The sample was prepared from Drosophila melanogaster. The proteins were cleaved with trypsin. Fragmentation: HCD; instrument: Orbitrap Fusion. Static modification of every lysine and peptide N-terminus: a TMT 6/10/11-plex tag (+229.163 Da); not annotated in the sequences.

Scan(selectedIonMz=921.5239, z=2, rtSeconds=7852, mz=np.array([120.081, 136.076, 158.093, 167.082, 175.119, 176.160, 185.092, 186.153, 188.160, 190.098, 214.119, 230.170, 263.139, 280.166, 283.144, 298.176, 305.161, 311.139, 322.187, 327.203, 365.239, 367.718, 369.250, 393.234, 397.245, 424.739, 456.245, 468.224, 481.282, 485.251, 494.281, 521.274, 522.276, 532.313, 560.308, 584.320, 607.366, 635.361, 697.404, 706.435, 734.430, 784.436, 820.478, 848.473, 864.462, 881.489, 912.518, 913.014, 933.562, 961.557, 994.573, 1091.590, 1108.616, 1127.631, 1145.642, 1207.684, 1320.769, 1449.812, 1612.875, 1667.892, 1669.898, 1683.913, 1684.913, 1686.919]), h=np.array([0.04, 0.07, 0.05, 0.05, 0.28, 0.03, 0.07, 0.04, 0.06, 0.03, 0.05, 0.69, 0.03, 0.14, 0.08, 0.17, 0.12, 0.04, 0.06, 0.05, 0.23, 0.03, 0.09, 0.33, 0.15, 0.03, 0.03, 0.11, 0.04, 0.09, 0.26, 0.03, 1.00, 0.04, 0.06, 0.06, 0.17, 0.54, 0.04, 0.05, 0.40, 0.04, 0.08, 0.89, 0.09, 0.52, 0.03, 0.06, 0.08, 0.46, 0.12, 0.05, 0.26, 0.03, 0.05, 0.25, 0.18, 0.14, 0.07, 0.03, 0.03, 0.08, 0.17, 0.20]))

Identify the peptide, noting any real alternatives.
YEIVNIPSLVYFR (prob. 99%)

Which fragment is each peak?
imm F 120.08, imm Y 136.08, y1-NH3 158.09, internal PS-H2O 167.08, y1 175.12, internal PS 185.09, internal VN 214.12, whole tag 230.17, internal VY 263.14, internal IPS-H2O 280.17, internal YF-CO 283.14, internal IPS 298.18, y2-NH3 305.16, internal YF 311.14, y2 322.19, internal IVN 327.20, a1 365.24, b1 393.23, internal PSLV 397.25, internal EIVN 456.25, y3-NH3 468.22, y3 485.25, a2 494.28, b2 522.28, internal PSLVY 560.31, y4 584.32, a3 607.37, b3 635.36, y5 697.40, a4 706.44, b4 734.43, y6 784.44, a5 820.48, b5 848.47, y7-NH3 864.46, y7 881.49, prec-H2O²⁺ 912.52, prec-NH3²⁺ 913.01, a6 933.56, b6 961.56, y8 994.57, y9-NH3 1091.59, y9 1108.62, b8-H2O 1127.63, b8 1145.64, y10 1207.68, y11 1320.77, y12 1449.81

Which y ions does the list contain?
y1, y2, y3, y4, y5, y6, y7, y8, y9, y10, y11 and y12.